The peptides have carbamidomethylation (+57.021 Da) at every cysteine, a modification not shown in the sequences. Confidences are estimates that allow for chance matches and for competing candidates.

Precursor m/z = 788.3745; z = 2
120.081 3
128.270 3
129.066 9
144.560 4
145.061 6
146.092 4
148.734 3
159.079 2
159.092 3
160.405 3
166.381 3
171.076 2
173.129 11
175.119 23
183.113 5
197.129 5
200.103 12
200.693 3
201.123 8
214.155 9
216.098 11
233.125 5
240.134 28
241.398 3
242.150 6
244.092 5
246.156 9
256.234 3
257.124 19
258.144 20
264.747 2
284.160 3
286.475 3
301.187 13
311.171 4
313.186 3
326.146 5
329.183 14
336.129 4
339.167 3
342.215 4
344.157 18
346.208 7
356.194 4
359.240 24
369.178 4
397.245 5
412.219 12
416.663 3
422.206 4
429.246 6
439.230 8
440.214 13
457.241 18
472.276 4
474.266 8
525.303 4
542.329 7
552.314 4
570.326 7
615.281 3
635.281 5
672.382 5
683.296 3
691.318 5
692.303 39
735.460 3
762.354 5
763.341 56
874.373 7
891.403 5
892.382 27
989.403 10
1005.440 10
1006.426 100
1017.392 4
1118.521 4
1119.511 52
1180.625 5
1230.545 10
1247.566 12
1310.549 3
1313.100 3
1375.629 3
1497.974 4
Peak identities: none
Best candidate: no peptide assigned
Observed mass: 1574.734 Da

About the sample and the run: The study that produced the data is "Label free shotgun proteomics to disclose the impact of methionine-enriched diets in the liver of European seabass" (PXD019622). The biological source of the sample is Dicentrarchus labrax. The protease here was trypsin. Mass spectrometer: Q Exactive.